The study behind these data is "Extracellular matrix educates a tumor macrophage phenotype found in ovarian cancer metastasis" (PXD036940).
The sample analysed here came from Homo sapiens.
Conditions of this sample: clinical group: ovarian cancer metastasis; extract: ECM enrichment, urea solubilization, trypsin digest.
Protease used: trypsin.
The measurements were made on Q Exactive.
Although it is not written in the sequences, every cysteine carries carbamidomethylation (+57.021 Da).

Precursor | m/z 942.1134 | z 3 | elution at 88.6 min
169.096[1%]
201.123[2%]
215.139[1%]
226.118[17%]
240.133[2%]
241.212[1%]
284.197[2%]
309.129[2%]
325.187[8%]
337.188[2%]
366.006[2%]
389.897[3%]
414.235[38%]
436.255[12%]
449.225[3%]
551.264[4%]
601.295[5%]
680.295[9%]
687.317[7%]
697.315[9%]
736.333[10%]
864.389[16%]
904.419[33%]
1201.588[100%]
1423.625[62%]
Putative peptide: GILTVAEHDDQEDISPSLAEQQWDK
Estimated probability: 60%
Not ruled out: none of these - 40%
Fragment annotation: int TV at 201.123, int LT at 215.139, b3 at 284.197, y10²⁺ at 601.295, y5-NH3 at 687.317, y7 at 904.419, y10 at 1201.588, b13 at 1423.625